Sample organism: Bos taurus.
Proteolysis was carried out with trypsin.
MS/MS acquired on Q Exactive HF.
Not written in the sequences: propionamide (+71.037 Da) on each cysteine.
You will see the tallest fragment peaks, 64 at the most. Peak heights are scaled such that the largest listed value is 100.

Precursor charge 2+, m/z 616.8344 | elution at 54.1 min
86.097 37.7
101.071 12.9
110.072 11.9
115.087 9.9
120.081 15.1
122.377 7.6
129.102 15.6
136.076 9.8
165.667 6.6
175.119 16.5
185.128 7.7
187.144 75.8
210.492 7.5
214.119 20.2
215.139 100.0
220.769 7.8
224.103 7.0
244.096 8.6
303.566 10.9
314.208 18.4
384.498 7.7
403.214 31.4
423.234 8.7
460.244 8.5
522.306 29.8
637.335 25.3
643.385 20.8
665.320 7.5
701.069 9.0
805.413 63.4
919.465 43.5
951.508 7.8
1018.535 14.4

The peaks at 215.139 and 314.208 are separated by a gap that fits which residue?
A difference of 99.069 is observed; it matches valine (V), residue mass 99.068.

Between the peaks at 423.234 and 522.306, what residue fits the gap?
The residue mass of valine (V) is 99.068, which matches the gap of 99.072.

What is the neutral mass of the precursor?
1231.654 Da, from (m/z − 1.00728) × 2.

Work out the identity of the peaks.
y1+: 175.119
y3+: 423.234
y4+: 522.306
y5+: 637.335
y7+: 805.413
y7++: 403.214
y8+: 919.465
y9+: 1018.535
b2+: 215.139
b3+: 314.208
a2+: 187.144
int. VN: 214.119
immonium L/I: 86.097
immonium F: 120.081

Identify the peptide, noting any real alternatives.
TLVNPAN[Deamidated]VTFR (confident)

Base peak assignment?
The peak at m/z 215.139 comes from b2+, that is, the first 2 residues (TL), charge 1+.